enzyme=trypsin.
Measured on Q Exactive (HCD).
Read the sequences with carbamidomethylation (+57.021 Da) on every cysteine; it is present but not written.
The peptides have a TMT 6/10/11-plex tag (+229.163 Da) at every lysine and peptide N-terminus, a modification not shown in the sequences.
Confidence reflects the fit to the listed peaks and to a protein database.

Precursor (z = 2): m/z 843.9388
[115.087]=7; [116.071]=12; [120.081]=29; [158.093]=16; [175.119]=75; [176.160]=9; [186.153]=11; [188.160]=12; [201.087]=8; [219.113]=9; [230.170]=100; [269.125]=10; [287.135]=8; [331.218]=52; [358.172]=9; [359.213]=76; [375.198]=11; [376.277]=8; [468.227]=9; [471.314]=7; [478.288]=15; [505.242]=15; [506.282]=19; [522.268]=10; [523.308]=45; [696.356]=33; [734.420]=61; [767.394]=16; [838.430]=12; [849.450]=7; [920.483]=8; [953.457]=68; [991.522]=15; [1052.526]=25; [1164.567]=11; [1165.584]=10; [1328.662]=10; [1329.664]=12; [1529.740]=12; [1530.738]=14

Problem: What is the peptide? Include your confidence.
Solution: EFW(kyn)AADVIFAER
Match confidence: 90%
Next best: nothing close

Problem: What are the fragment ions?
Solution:
ion	m/z
y1	175.119
y3	375.198
y4	522.268
y6	734.420
y7	849.450
y8	920.483
y9	991.522
y11	1328.662
b1	359.213
b2	506.282
b3	696.356
b4	767.394
b5	838.430
b6	953.457
b7	1052.526
y1-NH3	158.093
y2-NH3	287.135
y3-NH3	358.172
y4-NH3	505.242
y10-NH3	1164.567
a1	331.218
a2	478.288
internal AE	201.087
internal FA	219.113
imm F	120.081
whole tag	230.170
y11 isotope	1329.664

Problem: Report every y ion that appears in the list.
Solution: y1, y3, y4, y6, y7, y8, y9 and y11.

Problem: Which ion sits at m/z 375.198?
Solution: That's y3 at m/z 375.198, in other words the last 3 residues (AER), charge 1+.

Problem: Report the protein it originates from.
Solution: Histone-lysine N-methyltransferase Smyd1 (Smyd1, P97443), residues 26 to 37.

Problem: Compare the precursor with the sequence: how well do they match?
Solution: m/z (calc) = 843.9381; error = +0.9 ppm.